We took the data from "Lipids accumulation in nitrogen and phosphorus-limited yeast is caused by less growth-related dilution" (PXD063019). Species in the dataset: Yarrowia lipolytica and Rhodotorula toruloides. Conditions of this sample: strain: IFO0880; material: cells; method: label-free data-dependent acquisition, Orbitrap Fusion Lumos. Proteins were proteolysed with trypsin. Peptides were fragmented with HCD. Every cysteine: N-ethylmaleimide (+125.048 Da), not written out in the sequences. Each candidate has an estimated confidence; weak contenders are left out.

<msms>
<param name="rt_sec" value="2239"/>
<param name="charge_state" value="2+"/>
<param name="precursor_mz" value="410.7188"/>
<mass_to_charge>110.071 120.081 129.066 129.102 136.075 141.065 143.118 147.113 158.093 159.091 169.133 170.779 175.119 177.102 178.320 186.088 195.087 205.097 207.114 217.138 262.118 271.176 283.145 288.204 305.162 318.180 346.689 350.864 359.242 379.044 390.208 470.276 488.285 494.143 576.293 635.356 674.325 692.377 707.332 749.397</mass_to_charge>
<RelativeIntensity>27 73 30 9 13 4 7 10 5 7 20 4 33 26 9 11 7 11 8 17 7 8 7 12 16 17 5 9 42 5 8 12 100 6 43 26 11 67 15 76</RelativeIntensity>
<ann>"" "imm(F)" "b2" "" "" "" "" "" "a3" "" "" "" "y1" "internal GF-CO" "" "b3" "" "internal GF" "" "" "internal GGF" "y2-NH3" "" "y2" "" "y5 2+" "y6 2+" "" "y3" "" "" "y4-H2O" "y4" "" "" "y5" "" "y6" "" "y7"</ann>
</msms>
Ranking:
1) AGGFEALR (almost certain)
Modifications: none; Elemental formula: C36H57N11O11; Precursor error: -1.0 ppm; Intensity explained: 68%; Backbone bonds with an ion: 7 of 7; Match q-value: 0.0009; Measured neutral mass: 819.423 Da; Order not fixed by the main ion series: none